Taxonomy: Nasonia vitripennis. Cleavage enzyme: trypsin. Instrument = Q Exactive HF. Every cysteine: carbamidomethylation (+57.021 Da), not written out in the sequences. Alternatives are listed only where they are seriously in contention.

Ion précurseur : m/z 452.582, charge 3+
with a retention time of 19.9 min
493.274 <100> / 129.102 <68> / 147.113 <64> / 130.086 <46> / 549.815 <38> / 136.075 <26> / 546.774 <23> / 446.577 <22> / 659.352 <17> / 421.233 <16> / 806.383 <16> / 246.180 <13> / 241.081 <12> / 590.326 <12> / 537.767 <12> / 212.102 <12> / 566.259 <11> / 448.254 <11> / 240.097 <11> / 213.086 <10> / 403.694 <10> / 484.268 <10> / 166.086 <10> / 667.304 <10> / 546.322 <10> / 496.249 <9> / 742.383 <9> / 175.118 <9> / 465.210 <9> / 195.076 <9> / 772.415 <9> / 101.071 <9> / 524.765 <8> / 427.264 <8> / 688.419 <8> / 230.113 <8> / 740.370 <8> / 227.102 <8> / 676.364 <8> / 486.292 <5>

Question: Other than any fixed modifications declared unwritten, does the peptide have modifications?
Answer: The answer is no.

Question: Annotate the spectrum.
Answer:
m/z 147.113: y1
m/z 246.180: y2
m/z 546.322: y6
m/z 772.415: y8
m/z 493.274: y10²⁺
m/z 549.815: y11²⁺
m/z 129.102: y1-H2O
m/z 130.086: y1-NH3
m/z 484.268: y10-H2O²⁺
m/z 240.097: b2-H2O
m/z 241.081: b2-NH3
m/z 496.249: b10-H2O²⁺
m/z 546.774: b11-H2O²⁺
m/z 101.071: a1
m/z 230.113: a2
m/z 446.577: precursor-H2O³⁺
m/z 227.102: PE internal

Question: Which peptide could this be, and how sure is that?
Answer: QEIGRPEAGATVK
Certainty: confident, 99%
Alternatives: none found

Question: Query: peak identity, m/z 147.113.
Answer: Assignment for m/z 147.113: y1, i.e. the last residue (K), charge 1+.

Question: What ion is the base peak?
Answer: Assignment for m/z 493.274: y10²⁺, i.e. the last 10 residues (GRPEAGATVK), charge 2+.